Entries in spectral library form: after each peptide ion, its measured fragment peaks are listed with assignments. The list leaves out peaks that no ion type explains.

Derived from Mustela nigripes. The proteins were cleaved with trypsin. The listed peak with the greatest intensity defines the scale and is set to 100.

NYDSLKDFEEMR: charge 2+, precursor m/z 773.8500
175.120,57 [y1] 250.118,100 [a2]
278.114,45 [b2] 306.160,29 [y2]
480.172,22 [b4] 576.229,25 [b5-NH3]
711.312,62 [y5] 826.340,64 [y6]
827.339,69 [y6 M+1] 954.437,54 [y7]
1067.523,32 [y8] 1154.546,45 [y9]
1155.559,54 [y9 M+1] 1269.582,35 [y10]
Certainty: 90%

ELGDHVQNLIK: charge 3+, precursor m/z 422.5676
215.139,83 [a2] 225.123,46 [b2-H2O]
260.196,48 [y2] 310.113,100 [GDH internal]
381.186,24 [b7-H2O++] 409.183,30 [GDHV internal]
426.260,58 [y7++] 455.265,22 [VQNL internal]
487.324,22 [y4] 503.274,23 [y9-H2O++]
512.278,92 [y9++] 534.231,38 [b5-H2O]
598.357,27 [y5-NH3] 615.383,35 [y5]
714.451,56 [y6] 761.356,15 [b7-H2O]
Certainty: 99%

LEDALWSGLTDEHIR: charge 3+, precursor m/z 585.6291
175.119,59 [y1] 215.139,61 [a2]
243.134,28 [b2] 316.114,15 [EDA internal]
358.163,23 [b3] 425.260,16 [y3]
429.199,10 [b4] 514.267,12 [y9++]
554.303,31 [y4] 598.792,12 [y10-NH3++]
669.329,26 [y5] 770.378,59 [y6]
883.451,13 [y7] 940.484,55 [y8]
1010.492,10 [y9-NH3] 1027.513,100 [y9]
1213.594,34 [y10]
Certainty: 99%